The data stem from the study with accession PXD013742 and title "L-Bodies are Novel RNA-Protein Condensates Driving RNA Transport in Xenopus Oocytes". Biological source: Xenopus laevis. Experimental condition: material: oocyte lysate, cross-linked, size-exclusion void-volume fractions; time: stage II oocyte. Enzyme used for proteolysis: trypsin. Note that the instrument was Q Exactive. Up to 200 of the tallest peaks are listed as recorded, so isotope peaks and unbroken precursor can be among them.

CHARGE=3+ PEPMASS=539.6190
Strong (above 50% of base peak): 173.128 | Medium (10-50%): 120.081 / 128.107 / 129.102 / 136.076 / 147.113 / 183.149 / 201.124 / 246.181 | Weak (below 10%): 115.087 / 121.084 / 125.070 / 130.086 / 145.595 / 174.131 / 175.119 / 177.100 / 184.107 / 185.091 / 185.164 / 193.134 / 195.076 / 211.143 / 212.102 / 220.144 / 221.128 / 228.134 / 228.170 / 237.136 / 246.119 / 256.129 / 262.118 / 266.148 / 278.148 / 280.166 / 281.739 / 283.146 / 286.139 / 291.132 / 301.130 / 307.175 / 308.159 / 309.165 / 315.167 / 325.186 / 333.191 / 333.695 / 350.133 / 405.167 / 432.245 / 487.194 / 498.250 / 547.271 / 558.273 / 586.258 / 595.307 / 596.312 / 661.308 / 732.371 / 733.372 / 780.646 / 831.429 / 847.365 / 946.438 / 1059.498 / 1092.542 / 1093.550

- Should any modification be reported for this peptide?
  Nope.

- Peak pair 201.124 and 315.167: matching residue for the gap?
  Subtraction gives 114.043, which matches the residue mass of asparagine (N) (114.043).

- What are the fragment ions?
  y(1) 147.11 | y(2) 246.18 | y(4) 432.25 | y(5) 595.31 | y(6) 732.37 | y(7) 831.43 | y(10) 1092.54 | b(2) 201.12 | b(3) 315.17 | y(1)-H2O 129.10 | y(1)-NH3 130.09 | y(2)-H2O 228.17 | a(2) 173.13 | internal PL-CO 183.15 | internal NP-CO 184.11 | internal PL 211.14 | internal NP 212.10 | internal IN 228.13 | internal VH 237.14 | internal GGF 262.12 | internal GEV 286.14 | internal HY 301.13 | internal INP 325.19 | internal YGE 350.13 | internal HYGE 487.19 | imm. F 120.08 | imm. Y 136.08 | imm. F+i 121.08 | a(2)+i 174.13 | y(5)+i 596.31 | y(6)+i 733.37 | y(10)+i 1093.55

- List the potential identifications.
  SINPLGGFVHYGEVK
Assignment confidence: 0.99

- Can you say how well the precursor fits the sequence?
  The computed m/z is 539.6192; the error is therefore -0.4 ppm.